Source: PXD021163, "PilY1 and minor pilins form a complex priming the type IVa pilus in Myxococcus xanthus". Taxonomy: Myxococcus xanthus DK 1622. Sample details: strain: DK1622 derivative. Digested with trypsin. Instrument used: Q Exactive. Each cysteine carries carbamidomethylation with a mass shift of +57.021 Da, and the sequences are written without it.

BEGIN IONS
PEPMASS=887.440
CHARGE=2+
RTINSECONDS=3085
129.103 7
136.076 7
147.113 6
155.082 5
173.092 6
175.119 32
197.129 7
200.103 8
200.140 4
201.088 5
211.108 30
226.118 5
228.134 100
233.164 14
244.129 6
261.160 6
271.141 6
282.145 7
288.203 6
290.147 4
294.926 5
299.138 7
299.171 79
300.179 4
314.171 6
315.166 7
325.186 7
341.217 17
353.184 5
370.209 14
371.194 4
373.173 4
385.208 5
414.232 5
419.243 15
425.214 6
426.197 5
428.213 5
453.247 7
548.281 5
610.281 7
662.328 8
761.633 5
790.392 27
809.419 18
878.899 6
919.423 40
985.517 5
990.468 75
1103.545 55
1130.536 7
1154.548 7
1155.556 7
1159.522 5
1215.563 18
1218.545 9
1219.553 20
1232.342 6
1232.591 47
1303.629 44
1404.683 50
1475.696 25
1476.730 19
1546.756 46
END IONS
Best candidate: VQAATAELAEQNEMLR
Conf.: 99%
Other candidates: none in contention
Modifications: none; Theoretical neutral mass: 1772.8727 Da; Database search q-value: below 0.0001; Source protein: histidine kinase (MXAN_1553, Q1DC18); Residues: 449-464; Neutral mass: 1772.865 Da; Order taken from the database: V1-Q2
Fragment matches:
m/z 155.082: internal AT-H2O
m/z 173.092: internal AT
m/z 175.119: y1
m/z 200.103: internal QA
m/z 200.140: a2
m/z 201.088: internal AE
m/z 211.108: b2-NH3
m/z 226.118: internal AAT-H2O
m/z 228.134: b2
m/z 244.129: internal AAT
m/z 271.141: internal QAA
m/z 282.145: b3-NH3
m/z 288.203: y2
m/z 299.171: b3
m/z 314.171: internal AEL
m/z 315.166: internal AATA
m/z 353.184: b4-NH3
m/z 370.209: b4
m/z 373.173: internal ATAE
m/z 385.208: internal AELA
m/z 419.243: y3
m/z 453.247: b5-H2O
m/z 548.281: y4
m/z 662.328: y5
m/z 790.392: y6
m/z 919.423: y7
m/z 990.468: y8
m/z 1103.545: y9
m/z 1215.563: y10-NH3
m/z 1232.591: y10
m/z 1303.629: y11
m/z 1404.683: y12
m/z 1475.696: y13
m/z 1546.756: y14